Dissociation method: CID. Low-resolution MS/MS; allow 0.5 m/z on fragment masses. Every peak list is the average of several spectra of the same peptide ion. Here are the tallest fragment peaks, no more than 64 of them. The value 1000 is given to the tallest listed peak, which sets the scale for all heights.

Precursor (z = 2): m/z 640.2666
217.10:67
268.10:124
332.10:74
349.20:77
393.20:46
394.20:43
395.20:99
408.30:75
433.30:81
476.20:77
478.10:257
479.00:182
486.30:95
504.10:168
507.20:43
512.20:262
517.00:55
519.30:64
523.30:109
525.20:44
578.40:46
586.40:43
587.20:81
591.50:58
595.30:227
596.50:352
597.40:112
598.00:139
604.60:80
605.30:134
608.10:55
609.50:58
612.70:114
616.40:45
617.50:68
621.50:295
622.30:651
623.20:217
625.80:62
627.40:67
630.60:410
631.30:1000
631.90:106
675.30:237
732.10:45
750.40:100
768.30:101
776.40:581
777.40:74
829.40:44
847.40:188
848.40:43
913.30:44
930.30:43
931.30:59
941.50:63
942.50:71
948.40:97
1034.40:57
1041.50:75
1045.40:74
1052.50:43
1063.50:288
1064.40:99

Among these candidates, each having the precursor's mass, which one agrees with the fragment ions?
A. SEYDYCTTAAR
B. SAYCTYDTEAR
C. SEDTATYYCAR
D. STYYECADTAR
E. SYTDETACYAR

Candidate C, SEDTATYYCAR.

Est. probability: 0.99
Explained peaks:
217.10,b2
332.10,b3
349.20,y3
433.30,b4
476.20,a5
504.10,b5
512.20,y4
523.30,y9-H2O++
587.20,b6-H2O
596.50,y10++
605.30,b6
631.30,prec-H2O++
675.30,y5
750.40,b7-H2O
768.30,b7
776.40,y6
777.40,y6 M+1
829.40,y7-H2O
847.40,y7
848.40,y7 M+1
913.30,b8-H2O
931.30,b8
948.40,y8
1034.40,b9
1045.40,y9-H2O
1063.50,y9
1064.40,y9 M+1